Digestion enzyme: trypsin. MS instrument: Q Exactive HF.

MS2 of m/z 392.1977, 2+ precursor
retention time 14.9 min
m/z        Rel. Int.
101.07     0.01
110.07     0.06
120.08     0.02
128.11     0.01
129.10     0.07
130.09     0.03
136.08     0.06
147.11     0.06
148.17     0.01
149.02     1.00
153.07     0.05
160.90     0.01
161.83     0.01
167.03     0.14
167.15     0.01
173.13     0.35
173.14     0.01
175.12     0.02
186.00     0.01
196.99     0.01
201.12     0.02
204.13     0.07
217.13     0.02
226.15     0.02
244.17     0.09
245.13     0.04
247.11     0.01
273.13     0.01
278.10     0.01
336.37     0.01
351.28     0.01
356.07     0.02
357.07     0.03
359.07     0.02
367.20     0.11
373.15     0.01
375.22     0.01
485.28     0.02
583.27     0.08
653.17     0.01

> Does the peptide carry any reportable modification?
None.

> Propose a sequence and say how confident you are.
- TVTDYGK (90%)

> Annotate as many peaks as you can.
ion	m/z
a2	173.13
y3	367.20
y5	583.27
y2	204.13
y1-H2O	129.10
y1	147.11
immonium Y	136.08
y1-NH3	130.09
b2	201.12